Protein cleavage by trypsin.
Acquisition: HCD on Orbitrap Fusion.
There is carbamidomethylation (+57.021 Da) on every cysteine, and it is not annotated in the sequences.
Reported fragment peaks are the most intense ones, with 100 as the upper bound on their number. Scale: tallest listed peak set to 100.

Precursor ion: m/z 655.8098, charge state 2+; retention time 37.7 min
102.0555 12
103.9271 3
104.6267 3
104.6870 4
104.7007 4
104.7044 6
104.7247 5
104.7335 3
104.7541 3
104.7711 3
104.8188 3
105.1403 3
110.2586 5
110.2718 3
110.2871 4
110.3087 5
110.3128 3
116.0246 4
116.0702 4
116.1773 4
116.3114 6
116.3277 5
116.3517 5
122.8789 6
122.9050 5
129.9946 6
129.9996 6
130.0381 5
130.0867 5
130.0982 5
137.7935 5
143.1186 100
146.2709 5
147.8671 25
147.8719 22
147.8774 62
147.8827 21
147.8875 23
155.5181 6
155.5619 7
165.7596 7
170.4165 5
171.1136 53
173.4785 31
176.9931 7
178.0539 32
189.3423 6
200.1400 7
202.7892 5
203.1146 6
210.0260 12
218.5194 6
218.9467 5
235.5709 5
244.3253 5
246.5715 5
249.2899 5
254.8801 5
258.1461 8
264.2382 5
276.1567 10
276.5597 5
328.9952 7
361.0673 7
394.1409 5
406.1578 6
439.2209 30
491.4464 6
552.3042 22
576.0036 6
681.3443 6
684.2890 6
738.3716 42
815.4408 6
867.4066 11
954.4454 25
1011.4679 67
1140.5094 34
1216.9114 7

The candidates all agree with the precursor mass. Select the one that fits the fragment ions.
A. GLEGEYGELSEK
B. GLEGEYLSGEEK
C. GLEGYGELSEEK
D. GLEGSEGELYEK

The peptide is GLEGSEGELYEK (D).

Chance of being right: 99%
Explained peaks:
a2 143.1186
y9 1011.4679
b2 171.1136
y6 738.3716
y10 1140.5094
y3 439.2209
y8 954.4454
y4 552.3042
imm. E 102.0555
y7 867.4066
y2 276.1567
y2-H2O 258.1461
y5 681.3443
y1-NH3 130.0867